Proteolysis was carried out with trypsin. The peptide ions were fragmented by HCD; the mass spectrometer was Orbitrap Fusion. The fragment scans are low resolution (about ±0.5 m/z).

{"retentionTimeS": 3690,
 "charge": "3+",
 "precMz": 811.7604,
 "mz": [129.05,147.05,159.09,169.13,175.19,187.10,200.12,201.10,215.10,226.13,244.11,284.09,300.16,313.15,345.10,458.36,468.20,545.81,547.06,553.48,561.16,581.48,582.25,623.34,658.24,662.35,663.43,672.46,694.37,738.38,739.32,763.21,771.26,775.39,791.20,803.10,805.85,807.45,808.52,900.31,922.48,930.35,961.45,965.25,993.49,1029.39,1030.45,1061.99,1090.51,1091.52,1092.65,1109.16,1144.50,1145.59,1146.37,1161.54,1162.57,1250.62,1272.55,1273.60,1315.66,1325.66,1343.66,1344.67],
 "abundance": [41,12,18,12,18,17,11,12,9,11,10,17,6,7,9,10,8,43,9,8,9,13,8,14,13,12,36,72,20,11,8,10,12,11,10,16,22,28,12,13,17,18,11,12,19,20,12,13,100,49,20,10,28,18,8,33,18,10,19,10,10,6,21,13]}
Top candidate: VSTVRDIEEDKAPADLASTFLR [firm]
Modifications: none
Formula: C105H173N29O37
Explained intensity: 64%
Bonds covered: 14 of 21
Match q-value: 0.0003
Fragment annotation: 1090.51 is y10, 672.46 is b12(2+), 1091.52 is y10+i, 545.81 is y10(2+), 663.43 is b12-H2O(2+), 1161.54 is y11, 807.45 is y7, 1144.50 is b10, 1343.66 is b12, 1029.39 is b9, 694.37 is y6, 1272.55 is b11, 993.49 is y9, 159.09 is a2, 175.19 is y1, 1145.59 is b10+i, 1162.57 is y11+i, 922.48 is y8, 187.10 is b2, 623.34 is y5, 581.48 is y11(2+), 900.31 is b8, 1344.67 is b12+i, 658.24 is b6, 169.13 is b2-H2O, 808.52 is y7+i, 1030.45 is b9+i, 771.26 is b7, 1273.60 is b11+i, 1325.66 is b12-H2O